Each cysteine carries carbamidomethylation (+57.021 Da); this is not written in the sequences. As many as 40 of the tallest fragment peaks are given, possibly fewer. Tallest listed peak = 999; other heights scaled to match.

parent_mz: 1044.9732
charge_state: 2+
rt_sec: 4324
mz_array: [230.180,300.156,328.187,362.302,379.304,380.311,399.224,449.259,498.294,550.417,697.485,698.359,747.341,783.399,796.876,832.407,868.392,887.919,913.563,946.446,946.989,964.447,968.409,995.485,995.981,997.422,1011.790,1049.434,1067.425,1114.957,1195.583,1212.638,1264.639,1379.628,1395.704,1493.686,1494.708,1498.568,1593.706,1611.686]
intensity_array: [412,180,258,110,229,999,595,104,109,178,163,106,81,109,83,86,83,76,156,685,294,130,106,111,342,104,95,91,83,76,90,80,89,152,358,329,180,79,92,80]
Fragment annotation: y(3) +PK(+4)K(+4) = 380.311 | y(5) +GI = 550.417 | y(6) +F = 697.485 | y(8) +SE = 913.563 | y(10) +S(ph)D = 1195.583 | b(3) +VVE = 328.187 | b(4) +A = 399.224 | b(5) +V = 498.294 | y(3)-H2O = 362.302 | y(11)-H3PO4 = 1212.638 | y(12)-H3PO4 = 1379.628 | y(13)-H3PO4 = 1493.686 | y(13)-H3PO4²⁺ = 747.341 | y(14)-H3PO4²⁺ = 796.876 | y(17)-H3PO4²⁺ = 946.446 | b(14)-H3PO4 = 1498.568 | precursor-H3PO4²⁺ = 995.981 | internal PK(+4) = 230.180 | internal VEA = 300.156
Proposed peptide: VVEAVNS(ph)DS(ph)DSEFGIPK(+4)K(+4)
Assignment confidence: 98%
Elemental formula: C83H127[2H]8N21O37P2
Precursor mass error: +0.6 ppm
Matched intensity: 65%
Cleavages seen: 8 of 17
Protein: DNA topoisomerase 2-beta (TOP2B, Q02880)
Protein positions: 1516-1533
Residues whose order the peaks leave open: V1-E3, N6-D8, S9-D10, S11-E12, G14-I15, P16-K18

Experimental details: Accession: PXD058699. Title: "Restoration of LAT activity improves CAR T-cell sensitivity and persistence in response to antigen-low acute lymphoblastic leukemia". The sample derives from Homo sapiens. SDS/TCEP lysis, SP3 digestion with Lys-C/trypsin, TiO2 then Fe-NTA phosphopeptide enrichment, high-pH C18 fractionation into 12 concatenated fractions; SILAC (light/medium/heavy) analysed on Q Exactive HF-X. Sample conditions: strain: Jurkat (CD22BBz CAR clone) co-incubated with NALM6; material: cells; time: 15 min co-incubation; extract: phosphopeptides (TiO2 and Fe-NTA enrichment); fraction: high pH fraction 5. The digesting enzyme was trypsin. These are HCD spectra acquired on Q Exactive HF-X.